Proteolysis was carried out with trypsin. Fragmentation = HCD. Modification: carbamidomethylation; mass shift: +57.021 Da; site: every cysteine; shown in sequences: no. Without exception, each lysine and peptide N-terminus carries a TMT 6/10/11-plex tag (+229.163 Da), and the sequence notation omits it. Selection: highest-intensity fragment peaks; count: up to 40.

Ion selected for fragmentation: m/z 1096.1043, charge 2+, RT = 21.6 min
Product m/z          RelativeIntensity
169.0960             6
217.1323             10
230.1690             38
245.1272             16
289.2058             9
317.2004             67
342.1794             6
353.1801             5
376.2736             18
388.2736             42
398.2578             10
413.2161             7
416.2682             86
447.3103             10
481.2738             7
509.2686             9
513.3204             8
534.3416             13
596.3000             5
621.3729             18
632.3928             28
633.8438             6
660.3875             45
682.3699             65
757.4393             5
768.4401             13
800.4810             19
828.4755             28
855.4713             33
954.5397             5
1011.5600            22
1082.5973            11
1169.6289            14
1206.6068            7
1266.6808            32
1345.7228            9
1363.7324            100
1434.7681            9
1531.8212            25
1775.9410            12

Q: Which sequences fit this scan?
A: SVPFPAPPSAGVSFSSAK
Confidence: secure, 99%
Not ruled out: none

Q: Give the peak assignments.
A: 169.0960 -> int. PA, 217.1323 -> int. PF-28, 230.1690 -> intact tag, 245.1272 -> int. PF, 289.2058 -> a1, 317.2004 -> b1, 342.1794 -> int. PFP, 353.1801 -> int. APPS, 376.2736 -> y1, 388.2736 -> a2, 398.2578 -> b2-18, 413.2161 -> int. PFPA, 416.2682 -> b2, 447.3103 -> y2, 509.2686 -> int. PPSAGV, 513.3204 -> b3, 534.3416 -> y3, 621.3729 -> y4, 632.3928 -> a4, 633.8438 -> y11^2+, 660.3875 -> b4, 682.3699 -> y12^2+, 757.4393 -> b5, 768.4401 -> y5, 800.4810 -> a6, 828.4755 -> b6, 855.4713 -> y6, 954.5397 -> y7, 1011.5600 -> y8, 1082.5973 -> y9, 1169.6289 -> y10, 1266.6808 -> y11, 1345.7228 -> y12-18, 1363.7324 -> y12, 1434.7681 -> y13, 1531.8212 -> y14, 1775.9410 -> y16

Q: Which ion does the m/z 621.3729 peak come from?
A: The ion y4 accounts for m/z 621.3729: the last 4 residues (SSAK), charge 1+.

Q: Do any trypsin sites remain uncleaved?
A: No missed sites.